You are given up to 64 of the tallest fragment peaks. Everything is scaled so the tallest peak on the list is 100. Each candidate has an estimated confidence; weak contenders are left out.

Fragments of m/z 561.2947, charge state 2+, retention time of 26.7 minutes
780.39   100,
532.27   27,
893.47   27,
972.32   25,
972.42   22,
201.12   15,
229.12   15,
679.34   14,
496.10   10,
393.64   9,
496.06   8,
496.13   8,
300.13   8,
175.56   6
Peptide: DLITFGEQAK - fairly high
Calculated mass: 1120.5764 Da; Protein's organism: Spironucleus salmonicida; Neutral mass: 1120.575 Da; Stretches of unproven order: D1-L2, G6-K10
Annotation: 532.27 y5, 679.34 y6, 780.39 y7, 893.47 y8, 229.12 b2, 201.12 a2

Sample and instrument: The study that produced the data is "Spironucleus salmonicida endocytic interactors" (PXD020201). Organism of origin: Spironucleus salmonicida. Sample details: extract: native anti-HA co-immunoprecipitation eluate. enzyme=trypsin. Instrument used: Orbitrap Fusion Lumos.